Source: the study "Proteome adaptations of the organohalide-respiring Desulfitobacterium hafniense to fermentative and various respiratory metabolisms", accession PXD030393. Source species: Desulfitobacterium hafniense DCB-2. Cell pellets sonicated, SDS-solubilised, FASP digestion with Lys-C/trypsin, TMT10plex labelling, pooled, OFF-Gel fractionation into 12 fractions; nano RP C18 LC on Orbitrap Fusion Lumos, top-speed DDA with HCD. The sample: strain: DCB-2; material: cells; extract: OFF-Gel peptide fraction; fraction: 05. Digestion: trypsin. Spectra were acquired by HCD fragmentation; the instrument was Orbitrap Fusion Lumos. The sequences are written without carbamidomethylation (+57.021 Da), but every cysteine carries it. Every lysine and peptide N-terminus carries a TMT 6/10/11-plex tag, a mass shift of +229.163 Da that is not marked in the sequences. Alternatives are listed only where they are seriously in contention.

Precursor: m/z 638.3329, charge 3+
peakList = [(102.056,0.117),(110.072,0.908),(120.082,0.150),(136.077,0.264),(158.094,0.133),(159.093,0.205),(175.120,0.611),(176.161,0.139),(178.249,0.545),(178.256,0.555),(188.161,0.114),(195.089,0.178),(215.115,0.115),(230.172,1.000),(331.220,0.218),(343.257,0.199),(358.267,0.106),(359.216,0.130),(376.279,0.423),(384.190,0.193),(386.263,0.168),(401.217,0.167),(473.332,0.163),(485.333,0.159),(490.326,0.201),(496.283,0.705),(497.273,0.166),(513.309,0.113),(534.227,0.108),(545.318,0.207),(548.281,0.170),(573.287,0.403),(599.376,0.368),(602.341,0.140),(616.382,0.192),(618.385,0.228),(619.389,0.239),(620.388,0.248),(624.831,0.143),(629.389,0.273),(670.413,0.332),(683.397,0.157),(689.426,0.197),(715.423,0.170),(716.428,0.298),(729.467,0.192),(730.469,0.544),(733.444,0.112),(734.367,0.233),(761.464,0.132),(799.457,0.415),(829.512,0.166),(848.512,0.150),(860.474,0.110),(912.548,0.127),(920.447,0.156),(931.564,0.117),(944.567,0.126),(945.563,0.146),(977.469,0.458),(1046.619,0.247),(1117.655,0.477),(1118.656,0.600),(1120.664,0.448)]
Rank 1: GVVNAEHGWWFPER, confident, 99%
Modifications: only the fixed ones
Molecular formula: C87[13C]4H126N23[15N]O22
Monoisotopic mass: 1911.9583 Da
Explained intensity: 37%
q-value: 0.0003
Observed mass: 1911.977 Da
Fragment ions: 175.120 y1, 401.217 y3, 548.281 y4, 734.367 y5, 920.447 y6, 977.469 y7, 386.263 b2, 485.333 b3, 599.376 b4, 670.413 b5, 799.457 b6, 497.273 b8 2+, 158.094 y1-NH3, 384.190 y3-NH3, 358.267 a2, 102.056 Imm-E, 110.072 Imm-H, 120.082 Imm-F, 159.093 Imm-W, 230.172 tag ion